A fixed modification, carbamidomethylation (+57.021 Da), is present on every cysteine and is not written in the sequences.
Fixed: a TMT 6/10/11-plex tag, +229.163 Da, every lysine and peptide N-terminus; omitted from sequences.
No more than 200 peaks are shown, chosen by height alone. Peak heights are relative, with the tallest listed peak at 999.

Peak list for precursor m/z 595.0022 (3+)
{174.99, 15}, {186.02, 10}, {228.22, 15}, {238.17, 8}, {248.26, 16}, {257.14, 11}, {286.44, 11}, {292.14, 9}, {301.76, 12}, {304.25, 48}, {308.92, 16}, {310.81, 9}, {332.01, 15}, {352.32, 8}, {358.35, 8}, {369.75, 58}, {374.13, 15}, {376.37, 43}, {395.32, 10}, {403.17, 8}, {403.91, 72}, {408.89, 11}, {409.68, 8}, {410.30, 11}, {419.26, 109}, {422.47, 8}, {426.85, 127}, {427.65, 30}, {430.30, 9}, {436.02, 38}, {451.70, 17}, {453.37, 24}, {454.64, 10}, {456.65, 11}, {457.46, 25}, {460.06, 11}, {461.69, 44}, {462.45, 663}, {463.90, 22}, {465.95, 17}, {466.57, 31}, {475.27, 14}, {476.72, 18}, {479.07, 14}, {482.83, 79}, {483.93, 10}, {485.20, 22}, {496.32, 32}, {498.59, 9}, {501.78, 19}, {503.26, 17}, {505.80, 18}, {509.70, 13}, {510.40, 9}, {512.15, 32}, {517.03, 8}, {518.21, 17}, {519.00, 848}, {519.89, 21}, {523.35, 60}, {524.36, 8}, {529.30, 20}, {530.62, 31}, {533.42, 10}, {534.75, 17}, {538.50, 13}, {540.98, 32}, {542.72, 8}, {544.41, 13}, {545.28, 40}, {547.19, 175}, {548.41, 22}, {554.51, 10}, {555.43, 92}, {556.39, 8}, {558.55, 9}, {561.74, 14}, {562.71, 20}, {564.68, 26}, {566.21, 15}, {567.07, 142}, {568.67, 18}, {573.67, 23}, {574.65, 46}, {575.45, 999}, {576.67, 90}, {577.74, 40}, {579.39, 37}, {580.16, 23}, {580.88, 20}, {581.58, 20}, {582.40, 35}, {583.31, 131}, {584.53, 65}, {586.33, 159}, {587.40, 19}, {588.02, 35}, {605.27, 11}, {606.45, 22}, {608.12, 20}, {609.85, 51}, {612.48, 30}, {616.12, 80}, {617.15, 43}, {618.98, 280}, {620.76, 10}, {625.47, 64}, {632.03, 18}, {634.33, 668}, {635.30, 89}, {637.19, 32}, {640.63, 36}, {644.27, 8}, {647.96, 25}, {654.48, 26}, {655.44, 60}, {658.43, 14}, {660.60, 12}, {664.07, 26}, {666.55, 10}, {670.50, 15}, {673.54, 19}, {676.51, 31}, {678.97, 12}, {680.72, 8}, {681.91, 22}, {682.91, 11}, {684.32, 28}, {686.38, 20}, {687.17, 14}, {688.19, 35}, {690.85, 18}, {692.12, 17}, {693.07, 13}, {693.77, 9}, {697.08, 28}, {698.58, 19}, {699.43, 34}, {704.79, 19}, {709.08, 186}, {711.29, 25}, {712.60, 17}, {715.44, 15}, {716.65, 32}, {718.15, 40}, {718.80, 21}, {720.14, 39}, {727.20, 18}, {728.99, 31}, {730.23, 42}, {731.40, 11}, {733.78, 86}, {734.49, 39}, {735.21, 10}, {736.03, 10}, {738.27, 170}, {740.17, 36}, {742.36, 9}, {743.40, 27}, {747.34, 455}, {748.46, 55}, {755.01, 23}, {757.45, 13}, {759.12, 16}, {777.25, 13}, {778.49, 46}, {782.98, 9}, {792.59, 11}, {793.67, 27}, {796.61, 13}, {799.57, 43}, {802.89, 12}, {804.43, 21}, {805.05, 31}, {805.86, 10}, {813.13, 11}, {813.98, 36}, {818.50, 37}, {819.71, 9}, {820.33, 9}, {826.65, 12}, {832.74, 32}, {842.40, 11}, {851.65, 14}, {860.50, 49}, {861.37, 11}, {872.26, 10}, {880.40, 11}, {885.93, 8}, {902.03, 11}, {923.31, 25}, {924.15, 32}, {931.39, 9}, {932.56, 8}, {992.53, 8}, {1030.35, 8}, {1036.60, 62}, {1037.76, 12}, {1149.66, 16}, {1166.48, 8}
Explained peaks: 304.25 (y2 +ER), 419.26 (y3 +D), 547.19 (y4 +Q), 634.33 (y5 +S), 747.34 (y6 +I), 860.50 (y7 +L), 625.47 (b4), 738.27 (b5 +I), 426.85 (b6^2+ +N), 462.45 (b7^2+ +A), 1036.60 (b8 +L), 519.00 (b8^2+), 575.45 (b9^2+ +I), 618.98 (b10^2+ +S), 635.30 (y5 M+1), 748.46 (y6 M+1), 861.37 (y7 M+1), 1037.76 (b8 M+1)
Rank 1: NLPAINALISQDER
Conf.: secure
Molecular formula: C74[13C]4H132N21[15N]O25; Theoretical neutral mass: 1781.9839 Da; Intensity explained: 51%; Observed mass: 1781.985 Da

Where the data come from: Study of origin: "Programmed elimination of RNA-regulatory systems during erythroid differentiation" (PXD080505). The study covers Homo sapiens and Mus musculus. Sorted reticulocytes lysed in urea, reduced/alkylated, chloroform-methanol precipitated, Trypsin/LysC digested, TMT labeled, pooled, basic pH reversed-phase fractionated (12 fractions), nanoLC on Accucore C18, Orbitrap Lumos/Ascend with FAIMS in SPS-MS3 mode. Experimental condition: material: sorted blood reticulocytes; method: TMT multiplexed, SPS-MS3 with FAIMS; fraction: BPRP fraction 11. The protein sample was treated with trypsin for digestion. Fragmented by CID. Fragment m/z values are accurate only to about 0.5.